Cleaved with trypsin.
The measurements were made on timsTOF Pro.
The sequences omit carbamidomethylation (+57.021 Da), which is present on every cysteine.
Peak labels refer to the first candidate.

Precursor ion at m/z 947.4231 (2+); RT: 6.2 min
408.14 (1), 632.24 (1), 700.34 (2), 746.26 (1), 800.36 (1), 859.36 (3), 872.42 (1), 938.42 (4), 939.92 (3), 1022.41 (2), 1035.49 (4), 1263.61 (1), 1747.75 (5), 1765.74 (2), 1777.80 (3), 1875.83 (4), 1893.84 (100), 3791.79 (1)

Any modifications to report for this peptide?
No, nothing to report.

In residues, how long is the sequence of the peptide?
15 amino acid residues.

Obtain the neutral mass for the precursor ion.
A neutral mass of 1892.832 Da follows from (m/z − 1.00728) × 2.

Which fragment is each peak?
408.14: b3; 632.24: b5; 700.34: y11++; 746.26: b6; 859.36: b7; 872.42: y7; 938.42: parent-H2O++; 1022.41: b8; 1035.49: y8; 1747.75: b14; 1893.84: parent

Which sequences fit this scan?
DYESHNLYTCEVVHK, near certain, 99%

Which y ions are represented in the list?
y7, y8 and y11.

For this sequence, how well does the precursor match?
That is an error of -2.5 ppm, since the calculated m/z is 947.4254.